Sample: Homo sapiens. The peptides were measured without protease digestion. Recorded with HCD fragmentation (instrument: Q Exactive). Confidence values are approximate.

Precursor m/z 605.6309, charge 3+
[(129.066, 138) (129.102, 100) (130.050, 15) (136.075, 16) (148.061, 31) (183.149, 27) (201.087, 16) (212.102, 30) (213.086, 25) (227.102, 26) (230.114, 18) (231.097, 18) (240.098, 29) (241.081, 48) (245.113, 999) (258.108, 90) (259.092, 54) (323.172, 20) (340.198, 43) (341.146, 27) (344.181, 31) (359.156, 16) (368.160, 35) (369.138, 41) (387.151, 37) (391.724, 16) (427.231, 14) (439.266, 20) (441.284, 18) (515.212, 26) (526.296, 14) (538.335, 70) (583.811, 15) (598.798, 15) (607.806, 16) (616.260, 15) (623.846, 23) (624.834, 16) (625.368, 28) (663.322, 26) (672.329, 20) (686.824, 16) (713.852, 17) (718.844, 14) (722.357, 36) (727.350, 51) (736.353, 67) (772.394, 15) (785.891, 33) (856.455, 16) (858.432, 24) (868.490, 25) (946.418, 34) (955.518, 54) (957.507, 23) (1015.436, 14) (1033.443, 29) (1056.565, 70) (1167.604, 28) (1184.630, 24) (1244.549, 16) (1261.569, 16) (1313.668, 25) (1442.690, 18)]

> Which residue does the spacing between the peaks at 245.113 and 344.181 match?
Observed 99.068, residue mass 99.068, matched to valine (V).

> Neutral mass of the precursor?
1813.871 Da = 3 × (m/z − 1.00728).

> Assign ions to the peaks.
245.113 y2; 129.066 b2; 258.108 b3; 538.335 internal PNKVV; 736.353 b14++; 259.092 internal EE; 727.350 b14-H2O++; 241.081 internal EE-H2O; 340.198 internal PNK; 369.138 b4-H2O; 387.151 b4; 946.418 b9; 785.891 b15++; 344.181 y3; 148.061 y1; 212.102 internal PN; 240.098 b3-H2O; 1033.443 b10; 515.212 b5; 227.102 y2-H2O; 439.266 internal PNKV; 230.114 a3; 231.097 internal EE-CO; 441.284 internal NKVV; 1244.549 b12; 686.824 b13++; 201.087 internal AE; 391.724 y7++; 359.156 a4; 616.260 b6; 130.050 y1-H2O; 427.231 internal SPNK; 1015.436 b10-H2O

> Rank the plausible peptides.
1. GAEEQTSKDSPNKVVPE	almost certain

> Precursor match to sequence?
By calculation the m/z is 605.6304, which means an error of +0.8 ppm.

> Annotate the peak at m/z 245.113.
The ion observed at m/z 245.113 is y2. It represents the last 2 residues (PE), charge 1+.